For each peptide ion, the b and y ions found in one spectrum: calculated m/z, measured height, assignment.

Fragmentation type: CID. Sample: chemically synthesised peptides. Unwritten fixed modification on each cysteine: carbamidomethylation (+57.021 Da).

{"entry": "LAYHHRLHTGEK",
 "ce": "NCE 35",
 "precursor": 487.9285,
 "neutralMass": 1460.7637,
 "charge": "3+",
 "masses": [147.113,167.092,185.128,243.129,276.155,286.145,311.658,333.177,342.687,348.192,389.709,420.738,434.225,446.251,485.251,514.780,557.797,565.304,571.283,593.815,622.310,639.329,658.336,674.847,684.367,778.411,840.469,891.495,977.528,1028.554,1114.586],
 "heights": [38,1,103,2,10,9,2,30,12,16,71,246,92,60,3,104,710,39,67,96,72,999,647,382,65,11,15,9,23,3,1],
 "assignment": ["y1","y3(2+)","b2","b4(2+)","y2","y5(2+)","b5(2+)","y3","y6(2+)","b3","b6(2+)","y7(2+)","y4","b7(2+)","b4","b8(2+)","y9(2+)","b9(2+)","y5","b10(2+)","b5","y10(2+)","b11(2+)","y11(2+)","y6","b6","y7","b7","y8","b8","y9"]}

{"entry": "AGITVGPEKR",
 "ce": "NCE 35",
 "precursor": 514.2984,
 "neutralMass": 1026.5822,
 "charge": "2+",
 "masses": [175.119,242.150,293.669,303.214,343.198,343.203,393.727,427.243,432.257,442.266,450.269,478.780,499.287,529.309,586.331,596.340,685.399,725.383,786.447,853.478,899.531,956.552],
 "heights": [51,29,56,285,129,129,399,3,8,56,164,119,26,210,999,2,327,89,230,12,6,2],
 "assignment": ["y1","b3","y5(2+)","y2","b4","y6(2+)","y7(2+)","b9(2+)","y3","b5","y8(2+)","y9(2+)","b6","y4","y5","b7","y6","b8","y7","b9","y8","y9"]}

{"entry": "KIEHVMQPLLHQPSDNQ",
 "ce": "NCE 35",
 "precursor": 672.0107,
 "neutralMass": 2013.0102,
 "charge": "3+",
 "masses": [242.186,261.119,304.182,369.702,371.229,376.146,413.178,433.731,463.178,482.258,508.288,526.262,538.800,560.231,574.788,595.342,607.356,638.818,663.871,688.290,704.338,727.900,738.397,753.872,776.427,819.943,822.402,825.349,866.455,877.456,886.923,934.478,938.433,943.465,963.508,1051.517,1076.592,1148.569,1189.676,1276.628,1326.735,1407.669,1454.794,1643.796],
 "heights": [6,31,5,24,17,14,9,245,7,43,39,30,145,68,131,87,63,47,71,19,27,293,73,17,46,143,24,49,134,446,67,999,43,172,3,8,9,54,10,1,4,1,5,1],
 "assignment": ["b2","y2","b5(2+)","b6(2+)","b3","y3","y7(2+)","b7(2+)","y4","b8(2+)","b4","y9(2+)","b9(2+)","y5","y10(2+)","b10(2+)","b5","y11(2+)","b11(2+)","y6","y12(2+)","b12(2+)","b6","y13(2+)","b13(2+)","b14(2+)","y14(2+)","y7","b7","b15(2+)","y15(2+)","b16(2+)","y8","y16(2+)","b8","y9","b9","y10","b10","y11","b11","y12","b12","y14"]}

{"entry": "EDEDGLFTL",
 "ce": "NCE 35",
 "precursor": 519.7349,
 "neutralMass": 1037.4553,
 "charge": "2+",
 "masses": [233.150,245.077,374.119,380.218,489.146,546.168,550.324,659.252,665.350,794.393,806.320,907.368,909.420],
 "heights": [194,149,154,370,999,59,151,226,318,505,106,442,54],
 "assignment": ["y2","b2","b3","y3","b4","b5","y5","b6","y6","y7","b7","b8","y8"]}

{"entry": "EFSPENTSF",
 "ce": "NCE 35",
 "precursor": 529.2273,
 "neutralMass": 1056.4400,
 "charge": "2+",
 "masses": [166.086,253.118,277.118,354.166,364.150,461.203,468.209,590.246,597.251,694.304,704.289,781.336,805.336,892.368,928.405],
 "heights": [823,232,84,250,263,16,150,129,21,498,248,90,238,999,14],
 "assignment": ["y1","y2","b2","y3","b3","b4","y4","b5","y5","y6","b6","y7","b7","b8","y8"]}

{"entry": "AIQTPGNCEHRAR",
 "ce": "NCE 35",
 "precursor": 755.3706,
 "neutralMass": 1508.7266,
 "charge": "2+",
 "masses": [246.156,313.187,402.257,414.235,511.287,539.316,548.757,568.309,599.281,663.310,668.315,668.359,682.352,719.852,828.389,842.383,971.425,999.454,1096.506,1108.484,1197.554,1325.613,1335.622],
 "heights": [119,201,105,148,44,999,815,32,222,66,180,180,249,265,100,19,102,51,156,166,69,53,466],
 "assignment": ["y2","b3","y3","b4","b5","y4","y9(2+)","b6","y10(2+)","y11(2+)","b12(2+)","y5","b7","y12(2+)","y6","b8","b9","y8","y9","b10","y10","y11","b12"]}

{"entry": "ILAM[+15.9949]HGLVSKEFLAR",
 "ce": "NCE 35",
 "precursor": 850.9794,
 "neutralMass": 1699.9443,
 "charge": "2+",
 "masses": [246.156,298.213,359.240,426.244,445.248,469.760,475.277,506.309,560.330,582.307,598.329,628.859,635.351,639.328,671.863,737.895,752.412,763.446,850.478,851.481,938.513,949.547,1062.631,1066.608,1119.652,1195.650,1256.711,1342.719,1403.746,1455.803,1474.783,1526.840,1587.868],
 "heights": [15,63,72,19,74,27,46,464,57,221,86,546,267,148,50,708,297,229,2,11,69,579,251,70,999,37,357,37,41,28,40,101,3],
 "assignment": ["y2","b3","y3","b8(2+)","b4","b9(2+)","y8(2+)","y4","y10(2+)","b5","b11(2+)","y11(2+)","y5","b6","b12(2+)","y13(2+)","b7","y6","y7","b8","b9","y8","y9","b10","y10","b11","y11","b12","y12","b13","y13","b14","y14"]}

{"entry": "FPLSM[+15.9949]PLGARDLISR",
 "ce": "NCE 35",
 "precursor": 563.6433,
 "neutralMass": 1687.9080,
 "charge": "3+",
 "masses": [175.119,245.128,262.151,302.177,358.213,375.235,380.227,444.257,445.245,488.319,500.799,543.792,549.325,592.280,601.305,603.346,622.843,657.847,666.359,689.333,722.901,757.905,759.447,771.427,802.417,830.484,887.506,930.475,1000.590,1086.576,1201.603],
 "heights": [4,122,13,1,46,11,5,51,31,41,33,74,187,70,44,57,136,21,363,124,999,4,2,277,18,2,5,4,3,1,1],
 "assignment": ["y1","b2","y2","y5(2+)","b3","y3","y6(2+)","y8(2+)","b4","y4","y9(2+)","b10(2+)","y10(2+)","b5","b11(2+)","y5","y11(2+)","b12(2+)","y12(2+)","b6","y13(2+)","b14(2+)","y6","y14(2+)","b7","y7","y8","b9","y9","b10","b11"]}

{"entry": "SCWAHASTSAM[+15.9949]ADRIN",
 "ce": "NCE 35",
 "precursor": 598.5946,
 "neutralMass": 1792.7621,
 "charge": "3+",
 "masses": [246.145,248.070,259.140,357.145,368.176,400.661,402.246,403.695,434.149,447.211,451.185,494.701,497.735,505.186,517.273,530.219,541.251,576.769,588.310,603.737,639.255,642.245,645.299,680.817,696.769,713.282,735.345,773.857,774.820,800.314,806.383,853.872,893.415,901.362,988.394,994.462,1059.431,1081.494,1152.531,1392.531],
 "heights": [11,49,1,10,35,4,11,26,5,16,6,10,10,10,149,39,25,10,75,8,36,5,8,10,17,7,64,41,999,15,13,1,7,14,11,2,14,1,1,1],
 "assignment": ["y2","b2","y4(2+)","b6(2+)","y6(2+)","b7(2+)","y3","y7(2+)","b3","y8(2+)","b8(2+)","b9(2+)","y9(2+)","b4","y4","b10(2+)","y10(2+)","y11(2+)","y5","b11(2+)","b12(2+)","b5","y12(2+)","y13(2+)","b13(2+)","b6","y6","y14(2+)","b14(2+)","b7","y7","y15(2+)","y8","b8","b9","y9","b10","y10","y11","b13"]}

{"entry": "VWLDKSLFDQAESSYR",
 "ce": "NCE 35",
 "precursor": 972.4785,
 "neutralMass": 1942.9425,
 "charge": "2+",
 "masses": [286.155,338.182,399.239,425.214,478.209,495.276,512.246,514.266,552.790,608.286,641.289,642.361,652.338,712.326,715.849,716.859,729.393,760.375,773.363,829.905,840.385,842.477,885.423,922.944,955.412,989.545,1102.480,1104.572,1215.564,1232.631,1302.596,1303.668,1430.691,1432.711,1519.743,1545.718,1606.775,1658.802,1769.838,1844.881],
 "heights": [85,19,57,48,6,15,214,106,3,7,141,117,2,183,400,56,160,5,230,551,789,209,16,223,507,117,711,481,472,46,999,691,173,128,27,149,15,79,22,1],
 "assignment": ["b2","y2","b3","y3","y8(2+)","b8(2+)","y4","b4","b9(2+)","y10(2+)","y5","b5","b11(2+)","y6","y12(2+)","b12(2+)","b6","b13(2+)","y13(2+)","y14(2+)","y7","b7","b15(2+)","y15(2+)","y8","b8","y9","b9","y10","b10","y11","b11","y12","b12","b13","y13","b14","y14","b15","y15"]}

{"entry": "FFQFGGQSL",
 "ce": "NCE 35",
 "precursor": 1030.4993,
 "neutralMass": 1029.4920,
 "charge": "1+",
 "masses": [295.144,347.193,404.214,423.203,461.235,570.271,608.304,627.293,684.314,736.362,812.373,883.431,899.405],
 "heights": [14,20,5,177,46,246,496,184,257,326,999,30,828],
 "assignment": ["b2","y3","y4","b3","y5","b4","y6","b5","b6","y7","b7","y8","b8"]}

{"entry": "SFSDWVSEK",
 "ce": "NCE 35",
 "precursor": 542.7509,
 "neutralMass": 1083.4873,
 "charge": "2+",
 "masses": [235.108,276.155,322.140,324.671,363.187,425.701,437.167,462.256,499.235,623.246,648.335,722.314,763.362,809.346,850.394,938.389,997.463],
 "heights": [225,11,36,1,122,11,36,48,30,24,53,79,85,10,999,16,1],
 "assignment": ["b2","y2","b3","y5(2+)","y3","y7(2+)","b4","y4","y8(2+)","b5","y5","b6","y6","b7","y7","b8","y8"]}

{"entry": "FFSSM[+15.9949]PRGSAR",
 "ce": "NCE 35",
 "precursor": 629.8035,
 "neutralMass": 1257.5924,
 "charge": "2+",
 "masses": [246.156,295.144,322.185,333.188,382.176,390.210,435.202,439.219,463.713,469.208,482.735,507.229,542.748,546.311,556.269,616.244,643.363,713.296,790.399,869.397,877.431,926.419,964.463,1013.451,1084.488,1111.531],
 "heights": [135,651,278,134,281,986,53,164,33,126,439,123,73,75,293,295,393,28,87,617,38,22,79,66,999,105],
 "assignment": ["y2","b2","y6(2+)","y3","b3","y4","b7(2+)","y8(2+)","b8(2+)","b4","y9(2+)","b9(2+)","b10(2+)","y5","y10(2+)","b5","y6","b6","y7","b7","y8","b8","y9","b9","b10","y10"]}

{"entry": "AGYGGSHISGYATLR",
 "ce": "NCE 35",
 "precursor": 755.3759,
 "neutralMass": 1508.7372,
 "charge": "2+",
 "masses": [288.203,349.151,372.177,384.206,389.251,406.172,444.204,460.288,493.204,509.277,552.793,581.304,609.815,623.351,630.263,668.320,680.373,691.347,719.857,743.347,767.405,830.379,880.489,887.401,1017.548,1050.464,1104.580,1121.501,1161.601,1218.623,1222.549,1335.633,1381.686],
 "heights": [29,8,50,12,50,22,6,150,44,100,174,155,270,115,298,14,375,507,161,519,999,160,529,70,407,142,118,111,57,67,57,77,54],
 "assignment": ["y2","b4","b8(2+)","y7(2+)","y3","b5","b10(2+)","y4","b6","y9(2+)","y10(2+)","y11(2+)","y12(2+)","y5","b7","b14(2+)","y6","y13(2+)","y14(2+)","b8","y7","b9","y8","b10","y9","b11","y10","b12","y11","y12","b13","b14","y13"]}